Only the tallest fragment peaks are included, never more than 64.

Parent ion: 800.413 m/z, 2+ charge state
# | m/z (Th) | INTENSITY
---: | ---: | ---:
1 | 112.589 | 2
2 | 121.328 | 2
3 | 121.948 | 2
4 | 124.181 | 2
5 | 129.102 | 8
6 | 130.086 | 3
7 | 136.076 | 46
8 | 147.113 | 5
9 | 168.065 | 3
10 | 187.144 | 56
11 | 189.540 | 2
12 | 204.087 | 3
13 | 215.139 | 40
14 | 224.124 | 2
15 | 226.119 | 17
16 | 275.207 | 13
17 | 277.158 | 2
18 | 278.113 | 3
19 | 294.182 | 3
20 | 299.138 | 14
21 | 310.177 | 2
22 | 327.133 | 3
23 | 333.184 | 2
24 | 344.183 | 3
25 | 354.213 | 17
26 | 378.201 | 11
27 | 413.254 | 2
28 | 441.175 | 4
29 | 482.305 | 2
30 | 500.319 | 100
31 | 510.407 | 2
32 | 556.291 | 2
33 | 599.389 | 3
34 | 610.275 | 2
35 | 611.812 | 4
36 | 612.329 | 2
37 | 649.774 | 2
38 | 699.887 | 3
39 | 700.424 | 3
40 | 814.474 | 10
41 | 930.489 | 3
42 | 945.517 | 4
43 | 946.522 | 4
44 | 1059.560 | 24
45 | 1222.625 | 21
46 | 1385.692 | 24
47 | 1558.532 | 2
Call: TLYYNMNTVPQKK
Chance of being right: 0.99
Competing matches: none in contention
Mods: none
Molecular formula: C72H114N18O21S
Intensity explained: 90%
Backbone bonds with an ion: 10 of 12
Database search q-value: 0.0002
Measured neutral mass: 1598.811 Da
Fragment assignments:
129.102,y1-H2O
130.086,y1-NH3
136.076,Imm-Y
147.113,y1
187.144,a2
215.139,b2
226.119,int(PQ)
275.207,y2
278.113,int(YN)
299.138,int(YY-CO)
327.133,int(YY)
354.213,int(PQK)
378.201,b3
441.175,int(YYN)
482.305,y4-H2O
500.319,y4
599.389,y5
611.812,y10 2+
700.424,y6
814.474,y7
945.517,y8
946.522,y8 M+1
1059.560,y9
1222.625,y10
1385.692,y11

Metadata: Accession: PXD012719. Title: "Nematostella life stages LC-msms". Derived from Nematostella vectensis. Digestion protease: trypsin. Acquisition was done on Q Exactive. Charge deconvolution was applied to those fragments whose charge was readable.